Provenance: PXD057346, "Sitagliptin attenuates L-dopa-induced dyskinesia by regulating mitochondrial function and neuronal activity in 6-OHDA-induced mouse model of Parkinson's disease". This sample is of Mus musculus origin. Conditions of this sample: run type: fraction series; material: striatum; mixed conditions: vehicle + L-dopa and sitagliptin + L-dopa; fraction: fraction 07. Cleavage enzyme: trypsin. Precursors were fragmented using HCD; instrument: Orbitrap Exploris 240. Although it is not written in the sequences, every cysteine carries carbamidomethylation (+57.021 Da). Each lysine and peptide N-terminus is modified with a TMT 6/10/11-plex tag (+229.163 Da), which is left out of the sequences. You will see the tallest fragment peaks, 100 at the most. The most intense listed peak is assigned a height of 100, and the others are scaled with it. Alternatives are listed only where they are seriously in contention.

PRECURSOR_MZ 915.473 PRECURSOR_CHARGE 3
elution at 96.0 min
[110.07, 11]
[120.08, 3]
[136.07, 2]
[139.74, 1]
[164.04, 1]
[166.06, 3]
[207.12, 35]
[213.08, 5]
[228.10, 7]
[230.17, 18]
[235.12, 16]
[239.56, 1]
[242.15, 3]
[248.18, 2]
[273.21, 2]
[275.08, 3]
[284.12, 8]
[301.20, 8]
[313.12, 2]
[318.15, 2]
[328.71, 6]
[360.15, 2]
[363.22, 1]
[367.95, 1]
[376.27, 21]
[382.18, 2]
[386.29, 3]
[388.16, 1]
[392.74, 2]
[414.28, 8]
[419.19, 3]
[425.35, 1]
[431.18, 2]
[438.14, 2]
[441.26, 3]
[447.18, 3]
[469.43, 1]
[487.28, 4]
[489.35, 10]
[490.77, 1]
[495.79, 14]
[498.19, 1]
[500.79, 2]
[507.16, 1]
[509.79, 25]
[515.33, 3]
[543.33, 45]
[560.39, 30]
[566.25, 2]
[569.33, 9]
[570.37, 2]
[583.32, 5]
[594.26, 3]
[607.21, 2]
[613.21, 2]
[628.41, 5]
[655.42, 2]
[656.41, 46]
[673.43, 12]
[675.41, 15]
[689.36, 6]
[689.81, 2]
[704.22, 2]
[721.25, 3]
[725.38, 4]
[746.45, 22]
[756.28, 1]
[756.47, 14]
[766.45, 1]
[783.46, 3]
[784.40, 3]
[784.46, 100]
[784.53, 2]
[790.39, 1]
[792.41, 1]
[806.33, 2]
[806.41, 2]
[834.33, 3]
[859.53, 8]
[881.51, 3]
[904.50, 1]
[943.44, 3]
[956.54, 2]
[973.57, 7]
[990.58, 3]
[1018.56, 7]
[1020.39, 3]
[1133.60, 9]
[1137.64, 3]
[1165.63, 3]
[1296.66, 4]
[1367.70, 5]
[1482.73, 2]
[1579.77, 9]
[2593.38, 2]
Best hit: AIELQPHFPDAYCNLAN[+0.9840]ALK
Estimated probability: 99%
Runners-up: none found
Modified residues: deamidation on N17
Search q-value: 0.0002
Protein match: UDP-N-acetylglucosamine--peptide N-acetylglucosaminyltransferase 110 kDa subunit (Ogt, Q8CGY8)
Position in protein: 285-304
Organism: Mus musculus
Marked peaks: 110.07 [H immonium], 120.08 [F immonium], 136.07 [Y immonium], 207.12 [PH-CO internal], 213.08 [PD internal], 230.17 [intact tag], 235.12 [PH internal], 242.15 [LQ internal], 273.21 [a1], 275.08 [CN internal], 284.12 [PDA internal], 301.20 [b1], 360.15 [FPD internal], 376.27 [y1], 382.18 [PHF internal], 386.29 [a2], 388.16 [CNL internal], 414.28 [b2], 431.18 [FPDA internal], 438.14 [YCN internal], 447.18 [PDAY internal], 489.35 [y2], 500.79 [b7-H2O^2], 509.79 [b7^2], 515.33 [a3], 543.33 [b3], 560.39 [y3], 583.32 [b8^2], 594.26 [PHFPD internal], 607.21 [PDAYC internal], 628.41 [a4], 656.41 [b4], 675.41 [y4], 689.36 [b10^2], 721.25 [PDAYCN internal], 746.45 [y5], 756.47 [a5], 766.45 [b5-H2O], 784.46 [b5], 790.39 [y12^2], 806.41 [b12^2], 859.53 [y6], 881.51 [b6], 943.44 [b14^2], 956.54 [y7-NH3], 973.57 [y7], 990.58 [a7], 1018.56 [b7], 1133.60 [y8], 1137.64 [a8], 1165.63 [b8], 1296.66 [y9], 1367.70 [y10], 1482.73 [y11], 1579.77 [y12]